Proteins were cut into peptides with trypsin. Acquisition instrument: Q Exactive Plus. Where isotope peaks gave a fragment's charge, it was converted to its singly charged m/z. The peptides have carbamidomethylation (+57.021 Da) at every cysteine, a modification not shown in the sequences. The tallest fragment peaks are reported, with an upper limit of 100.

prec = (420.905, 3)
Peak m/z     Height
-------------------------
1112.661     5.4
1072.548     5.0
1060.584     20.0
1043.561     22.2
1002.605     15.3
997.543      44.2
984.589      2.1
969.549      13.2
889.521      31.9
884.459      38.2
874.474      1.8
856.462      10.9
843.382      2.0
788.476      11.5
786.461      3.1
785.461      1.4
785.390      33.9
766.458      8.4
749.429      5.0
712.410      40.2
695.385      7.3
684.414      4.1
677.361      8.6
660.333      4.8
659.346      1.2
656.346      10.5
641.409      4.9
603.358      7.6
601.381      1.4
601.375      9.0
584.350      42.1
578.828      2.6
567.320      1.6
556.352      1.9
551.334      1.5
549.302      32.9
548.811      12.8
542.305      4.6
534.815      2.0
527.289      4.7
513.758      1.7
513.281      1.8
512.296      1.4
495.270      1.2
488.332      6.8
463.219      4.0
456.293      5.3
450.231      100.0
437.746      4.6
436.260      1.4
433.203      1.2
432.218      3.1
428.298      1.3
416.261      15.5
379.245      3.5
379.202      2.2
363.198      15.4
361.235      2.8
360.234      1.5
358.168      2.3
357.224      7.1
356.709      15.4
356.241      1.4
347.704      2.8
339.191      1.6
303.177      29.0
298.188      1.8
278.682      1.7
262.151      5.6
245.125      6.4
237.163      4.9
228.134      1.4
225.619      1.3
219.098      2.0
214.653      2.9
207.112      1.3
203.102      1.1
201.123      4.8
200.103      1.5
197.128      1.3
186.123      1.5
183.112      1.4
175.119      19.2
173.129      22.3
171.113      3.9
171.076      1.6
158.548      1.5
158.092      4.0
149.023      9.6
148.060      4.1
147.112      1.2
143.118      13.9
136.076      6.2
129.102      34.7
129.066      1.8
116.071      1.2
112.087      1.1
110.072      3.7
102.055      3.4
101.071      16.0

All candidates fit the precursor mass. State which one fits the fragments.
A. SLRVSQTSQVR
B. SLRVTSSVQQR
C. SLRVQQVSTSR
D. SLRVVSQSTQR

SLRVQQVSTSR (C). b and y ions matched in the spectrum: 5 for A, 6 for B, 14 for C and 6 for D.

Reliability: confident
Fragment annotation:
* 450.231 = y4
* 584.350 = b5
* 712.410 = b6
* 549.302 = y5
* 173.129 = a2
* 1043.561 = y9-NH3
* 1060.584 = y9
* 175.119 = y1
* 101.071 = imm(Q)
* 363.198 = y3
* 356.709 = b6 2+
* 677.361 = y6
* 695.385 = b6-NH3
* 357.224 = b3
* 245.125 = y2-NH3
* 262.151 = y2
* 456.293 = b4
* 201.123 = b2
* 660.333 = y6-NH3
* 684.414 = a6
* 158.092 = y1-NH3
* 432.218 = y4-H2O
* 347.704 = b6-H2O 2+
* 578.828 = y10-NH3 2+
* 556.352 = a5
* 567.320 = b5-NH3
* 228.134 = int VQ
* 512.296 = int RVQQ
* 183.112 = b2-H2O
* 225.619 = y4 2+
* 428.298 = a4
* 433.203 = y4-NH3
* 659.346 = y6-H2O
* 112.087 = imm(R-NH3)